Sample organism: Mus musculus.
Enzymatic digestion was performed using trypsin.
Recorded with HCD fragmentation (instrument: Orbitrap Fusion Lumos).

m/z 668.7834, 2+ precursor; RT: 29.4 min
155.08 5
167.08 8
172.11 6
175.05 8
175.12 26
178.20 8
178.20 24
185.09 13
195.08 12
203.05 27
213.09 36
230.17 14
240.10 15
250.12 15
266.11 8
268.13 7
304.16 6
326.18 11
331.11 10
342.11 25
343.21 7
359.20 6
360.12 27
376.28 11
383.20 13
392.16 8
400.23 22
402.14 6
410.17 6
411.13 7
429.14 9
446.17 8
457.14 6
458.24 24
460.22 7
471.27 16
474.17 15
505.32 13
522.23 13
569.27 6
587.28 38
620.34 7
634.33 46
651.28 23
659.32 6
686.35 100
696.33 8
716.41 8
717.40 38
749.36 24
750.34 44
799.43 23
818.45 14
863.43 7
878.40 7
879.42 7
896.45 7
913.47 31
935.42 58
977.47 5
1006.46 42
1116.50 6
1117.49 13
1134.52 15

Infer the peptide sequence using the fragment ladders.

From precursor m/z 668.7834 and charge 2+, the neutral mass comes to 1335.552 Da.

Here is the y series, read from the C-terminus and starting from water plus a proton (19.018):
y1 175.12: +156.10 = R
y3 343.21: +168.09 = a gap that fits A + P (order open)
y4 400.23: +57.02 = G
y5 471.27: +71.04 = A
y6 634.33: +163.06 = Y
y7 749.36: +115.03 = D
y8 878.40: +129.04 = E
y9 935.42: +57.02 = G
y10 1006.46: +71.04 = A
y11 1134.52: +128.06 = Q
Subtracting the last y ion from MH+: 202.04 = a gap that fits D + S (order open)

For the b series, read from the N-terminus and start from a proton (1.007):
b? 203.05: +202.04 = a gap that fits D + S (order open)
b? 331.11: +128.06 = Q
b? 402.14: +71.03 = A

Putting the steps together: [202.04]QAGEDYAG[168.09]R. This is not a full sequence.

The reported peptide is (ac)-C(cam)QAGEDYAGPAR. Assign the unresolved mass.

202.04 Da is (ac)-C(cam), whose residues add up to 202.041.
168.09 Da is PA, whose residues add up to 168.090.
Calculated mass 1335.551 Da; observed 1335.552 Da.

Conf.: 99%
Peak labels: 175.12 [y1+ +R] | 343.21 [y3+ +PA] | 400.23 [y4+ +G] | 471.27 [y5+ +A] | 634.33 [y6+ +Y] | 749.36 [y7+ +D] | 878.40 [y8+ +E] | 935.42 [y9+ +G] | 1006.46 [y10+ +A] | 1134.52 [y11+ +Q] | 203.05 [b1+ +(ac)-C(cam)] | 331.11 [b2+ +Q] | 402.14 [b3+ +A] | 326.18 [y3-NH3+] | 383.20 [y4-NH3+] | 1116.50 [y11-H2O+] | 1117.49 [y11-NH3+] | 175.05 [a1+]